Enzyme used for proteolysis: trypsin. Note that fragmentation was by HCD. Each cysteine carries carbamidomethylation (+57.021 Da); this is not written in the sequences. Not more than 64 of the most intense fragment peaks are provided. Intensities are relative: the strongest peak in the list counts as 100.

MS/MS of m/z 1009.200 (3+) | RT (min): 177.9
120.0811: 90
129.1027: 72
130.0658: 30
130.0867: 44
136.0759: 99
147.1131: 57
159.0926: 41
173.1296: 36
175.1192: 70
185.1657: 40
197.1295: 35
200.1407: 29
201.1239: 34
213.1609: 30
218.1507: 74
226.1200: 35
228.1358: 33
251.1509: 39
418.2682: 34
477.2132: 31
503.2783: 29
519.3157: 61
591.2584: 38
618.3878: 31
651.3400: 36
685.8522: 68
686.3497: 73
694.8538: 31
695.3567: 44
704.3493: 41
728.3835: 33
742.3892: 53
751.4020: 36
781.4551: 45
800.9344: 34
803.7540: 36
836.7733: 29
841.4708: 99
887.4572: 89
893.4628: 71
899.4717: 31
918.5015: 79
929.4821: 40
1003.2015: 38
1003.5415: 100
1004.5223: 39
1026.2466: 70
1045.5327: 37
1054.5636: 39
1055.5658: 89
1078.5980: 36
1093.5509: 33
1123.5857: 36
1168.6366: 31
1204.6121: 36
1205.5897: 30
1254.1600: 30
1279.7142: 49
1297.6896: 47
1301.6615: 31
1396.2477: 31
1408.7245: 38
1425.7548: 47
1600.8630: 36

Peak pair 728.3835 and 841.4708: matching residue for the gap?
gap=113.0873; residue=leucine or isoleucine (L/I); residue mass=113.0841

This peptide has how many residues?
26 residues in total.

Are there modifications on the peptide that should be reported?
Modifications to report: none.

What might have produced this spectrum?
QAFRPQLPAYESLVQEIHHYVTSIAK, 99%

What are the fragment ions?
imm F = 120.0811, y1-H2O = 129.1027, y1-NH3 = 130.0867, imm Y = 136.0759, y1 = 147.1131, internal LV-CO = 185.1657, y2-H2O = 200.1407, y2-NH3 = 201.1239, internal LV = 213.1609, y2 = 218.1507, internal PQ = 226.1200, internal VQ = 228.1358, y5-H2O^2 = 251.1509, y4 = 418.2682, b4 = 503.2783, y5 = 519.3157, y6 = 618.3878, b11^2 = 651.3400, b12-H2O^2 = 685.8522, b12-NH3^2 = 686.3497, b12^2 = 694.8538, b12^2+i = 695.3567, b6 = 728.3835, b13-H2O^2 = 742.3892, b13^2 = 751.4020, y7 = 781.4551, b14^2 = 800.9344, b7 = 841.4708, y8 = 918.5015, b16^2 = 929.4821, parent-H2O^3 = 1003.2015, parent-NH3^3 = 1003.5415, b18-H2O^2 = 1045.5327, b18^2 = 1054.5636, y9 = 1055.5658, y10 = 1168.6366, b20^2 = 1204.6121, b21^2 = 1254.1600, y11 = 1297.6896, b11 = 1301.6615, y12-NH3 = 1408.7245, y12 = 1425.7548, b14 = 1600.8630

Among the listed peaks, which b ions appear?
b4, b6, b7, b11, b12, b13, b14, b16, b18, b20 and b21.

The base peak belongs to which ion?
Identity of m/z 1003.5415: parent-NH3^3 - the whole peptide after loss of ammonia.